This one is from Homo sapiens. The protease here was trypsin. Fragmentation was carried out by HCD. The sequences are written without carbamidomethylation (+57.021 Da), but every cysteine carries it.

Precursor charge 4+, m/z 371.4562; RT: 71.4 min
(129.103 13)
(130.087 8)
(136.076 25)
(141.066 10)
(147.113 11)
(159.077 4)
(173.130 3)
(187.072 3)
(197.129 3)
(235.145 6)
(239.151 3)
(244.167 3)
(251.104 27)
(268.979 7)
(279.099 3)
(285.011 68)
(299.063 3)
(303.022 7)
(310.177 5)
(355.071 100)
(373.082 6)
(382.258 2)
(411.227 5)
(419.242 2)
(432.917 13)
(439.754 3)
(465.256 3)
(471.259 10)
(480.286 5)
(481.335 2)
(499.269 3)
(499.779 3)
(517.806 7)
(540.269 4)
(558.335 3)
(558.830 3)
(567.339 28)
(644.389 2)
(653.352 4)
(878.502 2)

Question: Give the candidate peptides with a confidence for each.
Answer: ADYVRPKLETYK, 0.99

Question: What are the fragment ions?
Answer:
mz,ion
147.113,y1 +K
310.177,y2 +Y
411.227,y3 +T
540.269,y4 +E
653.352,y5 +L
878.502,y7 +PK
439.754,y7^2
517.806,y8^2 +R
567.339,y9^2 +V
432.917,y10^3 +Y
471.259,y11^3 +D
187.072,b2 +AD
129.103,y1-H2O
130.087,y1-NH3
558.335,y9-H2O^2
558.830,y9-NH3^2
159.077,a2
382.258,int RPK
419.242,int YVR
136.076,Imm-Y

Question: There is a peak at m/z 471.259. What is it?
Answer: The peak at m/z 471.259 is the ion y11^3, which here means the last 11 residues (DYVRPKLETYK), charge 3+.